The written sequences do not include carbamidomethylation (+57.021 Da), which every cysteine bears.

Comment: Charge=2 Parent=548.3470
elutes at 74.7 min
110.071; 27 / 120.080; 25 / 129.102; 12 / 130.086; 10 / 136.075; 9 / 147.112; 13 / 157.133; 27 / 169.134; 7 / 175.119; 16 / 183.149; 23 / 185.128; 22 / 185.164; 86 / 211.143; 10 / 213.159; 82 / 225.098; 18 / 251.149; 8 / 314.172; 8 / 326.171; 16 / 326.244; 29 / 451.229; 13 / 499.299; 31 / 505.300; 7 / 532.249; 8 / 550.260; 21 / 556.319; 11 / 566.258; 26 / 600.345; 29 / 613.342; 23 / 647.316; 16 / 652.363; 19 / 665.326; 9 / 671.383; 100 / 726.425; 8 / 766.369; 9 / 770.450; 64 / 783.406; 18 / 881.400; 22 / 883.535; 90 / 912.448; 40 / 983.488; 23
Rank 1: IVLVATPLNR, 0.99
Mods: none; Precursor mass error: -1.6 ppm; Intensity explained: 54%; Backbone bonds with an ion: 6 of 9; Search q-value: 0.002; Protein match: Prenylcysteine oxidase 1 (PCYOX1, Q9UHG3); Protein's organism: Homo sapiens; Measured neutral mass: 1094.679 Da; Cleavage: one end was not made by the enzyme; Order not fixed by the main ion series: I1-V2, P7-N9
Ion assignments:
175.12	y1
499.30	y4
600.35	y5
671.38	y6
770.45	y7
883.54	y8
213.16	b2
326.24	b3
185.16	a2
183.15	int. PL-CO
211.14	int. PL

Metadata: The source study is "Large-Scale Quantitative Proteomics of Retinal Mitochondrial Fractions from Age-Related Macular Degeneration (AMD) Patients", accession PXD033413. Material from Homo sapiens was analysed. Recorded for this sample: material: retinal pigment epithelium, organelle-enriched fraction; clinical group: early AMD (Minnesota Grading System stage 2). Protease for the digest: trypsin. Instrument | Orbitrap Fusion Lumos.